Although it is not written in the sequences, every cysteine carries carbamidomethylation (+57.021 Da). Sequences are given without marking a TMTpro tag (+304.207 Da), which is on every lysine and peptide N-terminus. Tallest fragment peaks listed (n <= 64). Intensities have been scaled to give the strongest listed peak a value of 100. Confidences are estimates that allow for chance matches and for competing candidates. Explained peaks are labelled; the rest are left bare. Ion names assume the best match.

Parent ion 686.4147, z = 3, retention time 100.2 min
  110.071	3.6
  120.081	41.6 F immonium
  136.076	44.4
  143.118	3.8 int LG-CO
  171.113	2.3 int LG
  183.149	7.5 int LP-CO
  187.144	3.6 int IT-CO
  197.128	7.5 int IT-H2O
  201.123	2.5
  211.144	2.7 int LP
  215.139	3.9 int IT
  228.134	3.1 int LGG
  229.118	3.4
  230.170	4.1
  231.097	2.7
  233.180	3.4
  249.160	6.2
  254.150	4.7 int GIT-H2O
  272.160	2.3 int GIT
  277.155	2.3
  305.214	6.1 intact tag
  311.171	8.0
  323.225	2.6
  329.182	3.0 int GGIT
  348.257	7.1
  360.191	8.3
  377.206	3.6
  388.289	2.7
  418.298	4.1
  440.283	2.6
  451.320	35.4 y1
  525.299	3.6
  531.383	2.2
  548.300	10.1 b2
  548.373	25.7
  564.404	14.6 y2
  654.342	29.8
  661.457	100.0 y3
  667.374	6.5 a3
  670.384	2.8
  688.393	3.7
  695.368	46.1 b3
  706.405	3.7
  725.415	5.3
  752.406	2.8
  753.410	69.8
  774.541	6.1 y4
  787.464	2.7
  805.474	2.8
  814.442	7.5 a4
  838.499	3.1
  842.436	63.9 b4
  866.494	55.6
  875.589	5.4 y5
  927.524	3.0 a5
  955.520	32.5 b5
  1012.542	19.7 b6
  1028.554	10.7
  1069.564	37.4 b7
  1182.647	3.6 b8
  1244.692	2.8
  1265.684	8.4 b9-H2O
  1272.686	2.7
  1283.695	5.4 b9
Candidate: ENFFLGGITLPLK
Conf.: 99%
Modified residues: only the fixed ones | Molecular formula: C86[13C]14H159N17[15N]4O24 | Precursor mass error: +0.2 ppm | Matched intensity: 59% | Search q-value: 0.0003 | Source protein: Phosphatidylinositol 4-phosphate 3-kinase C2 domain-containing subunit alpha (Pik3c2a, D3ZTF6) | Species: Rattus norvegicus | Order not fixed by the main ion series: E1-N2

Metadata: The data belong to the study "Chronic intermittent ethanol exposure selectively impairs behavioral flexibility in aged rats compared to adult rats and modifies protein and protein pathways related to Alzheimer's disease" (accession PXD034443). The sample was taken from Rattus norvegicus. Recorded for this sample: material: hippocampus; time: aged (70 weeks old at start); tmt mix: ethanol gavage and water gavage rats; fraction: 20. Digestion: trypsin. The mass spectrometer used for acquisition was Q Exactive HF.